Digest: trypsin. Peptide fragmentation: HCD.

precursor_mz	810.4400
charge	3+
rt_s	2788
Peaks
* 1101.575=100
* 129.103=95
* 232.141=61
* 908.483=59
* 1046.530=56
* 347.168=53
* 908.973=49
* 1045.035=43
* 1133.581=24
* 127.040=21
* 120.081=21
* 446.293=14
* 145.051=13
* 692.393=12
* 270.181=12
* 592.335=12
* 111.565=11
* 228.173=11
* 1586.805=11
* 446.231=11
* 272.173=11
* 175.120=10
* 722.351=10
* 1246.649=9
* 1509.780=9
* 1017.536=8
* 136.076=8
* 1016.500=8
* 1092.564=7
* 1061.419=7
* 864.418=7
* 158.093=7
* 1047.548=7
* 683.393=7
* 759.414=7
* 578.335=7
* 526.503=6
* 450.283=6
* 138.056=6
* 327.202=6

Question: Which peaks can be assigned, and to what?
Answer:
- 175.120: y1 +R
- 232.141: y2 +G
- 347.168: y3 +D
- 722.351: y6 +IFD
- 1046.530: y9 +PVQ
- 1246.649: y11 +LS
- 908.483: y15(2+)
- 1045.035: y18(2+) +GTD
- 1101.575: y19(2+) +L
- 228.173: b2 +VK
- 592.335: b10(2+)
- 692.393: b12(2+) +LS
- 158.093: y1-NH3
- 1092.564: y19-H2O(2+)
- 759.414: b7-H2O
- 683.393: b12-H2O(2+)
- 120.081: imm(F)
- 136.076: imm(Y)

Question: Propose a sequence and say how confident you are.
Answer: VKLGTDYRLHLSPVQIFDDGR (confidence 0.99)

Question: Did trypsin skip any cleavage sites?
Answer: The enzyme failed to cut after K2 and R8, giving a count of 2.